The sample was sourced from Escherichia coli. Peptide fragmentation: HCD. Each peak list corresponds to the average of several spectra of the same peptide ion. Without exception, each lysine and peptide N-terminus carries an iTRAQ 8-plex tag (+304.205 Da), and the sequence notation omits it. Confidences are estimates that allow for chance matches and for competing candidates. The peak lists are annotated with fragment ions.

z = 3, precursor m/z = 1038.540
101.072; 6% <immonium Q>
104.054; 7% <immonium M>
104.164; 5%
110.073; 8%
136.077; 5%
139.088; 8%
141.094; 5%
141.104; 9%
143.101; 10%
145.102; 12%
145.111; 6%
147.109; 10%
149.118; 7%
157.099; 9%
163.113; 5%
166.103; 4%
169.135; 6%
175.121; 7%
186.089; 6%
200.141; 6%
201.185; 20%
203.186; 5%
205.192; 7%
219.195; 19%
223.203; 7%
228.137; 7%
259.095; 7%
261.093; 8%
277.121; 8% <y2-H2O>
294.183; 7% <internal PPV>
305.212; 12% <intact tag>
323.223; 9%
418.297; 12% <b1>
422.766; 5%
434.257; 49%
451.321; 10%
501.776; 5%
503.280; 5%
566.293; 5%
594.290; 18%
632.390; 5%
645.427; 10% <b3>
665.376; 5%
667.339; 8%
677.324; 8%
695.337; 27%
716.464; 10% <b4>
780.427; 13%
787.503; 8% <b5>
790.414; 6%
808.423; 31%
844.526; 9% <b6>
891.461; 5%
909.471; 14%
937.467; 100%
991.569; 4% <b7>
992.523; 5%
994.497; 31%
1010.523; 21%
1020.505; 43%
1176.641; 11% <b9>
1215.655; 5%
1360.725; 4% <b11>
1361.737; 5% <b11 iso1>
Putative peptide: LQVAAGM[Oxidation]ANPSPPVGPALGQQGVNIMEF (prob. 90%)
PTMs: oxidation on M7
Formula: C130[13C]7H221N36[15N]O41S2
Matched intensity: 15%
Backbone bonds with an ion: 8 of 27
Source protein: Large ribosomal subunit protein uL11 (rplK, P0A7J7)
Position in protein: 11-38
Protein's organism: Escherichia coli
Order not fixed by the main ion series: Q2-V3, A8-N9, P10-S11, P12-F28